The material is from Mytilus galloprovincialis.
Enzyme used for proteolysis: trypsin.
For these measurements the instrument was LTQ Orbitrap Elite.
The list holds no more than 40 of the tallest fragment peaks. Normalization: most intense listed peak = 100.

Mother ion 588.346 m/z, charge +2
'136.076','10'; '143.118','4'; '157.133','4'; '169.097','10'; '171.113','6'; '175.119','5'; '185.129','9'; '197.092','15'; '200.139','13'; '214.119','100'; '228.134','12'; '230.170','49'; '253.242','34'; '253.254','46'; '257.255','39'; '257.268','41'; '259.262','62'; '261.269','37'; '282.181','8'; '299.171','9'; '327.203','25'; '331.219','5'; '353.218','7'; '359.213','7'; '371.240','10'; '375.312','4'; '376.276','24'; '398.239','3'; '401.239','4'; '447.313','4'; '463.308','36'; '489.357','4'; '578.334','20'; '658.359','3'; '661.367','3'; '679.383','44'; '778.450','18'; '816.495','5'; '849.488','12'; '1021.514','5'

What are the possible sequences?
VNLAVTDSK(+229.16) (99%)

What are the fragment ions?
376.276 is y1; 463.308 is y2; 578.334 is y3; 679.383 is y4; 778.450 is y5; 849.488 is y6; 214.119 is b2; 327.203 is b3; 398.239 is b4; 661.367 is y4-H2O; 197.092 is b2-NH3; 299.171 is NLA internal; 230.170 is cleaved tag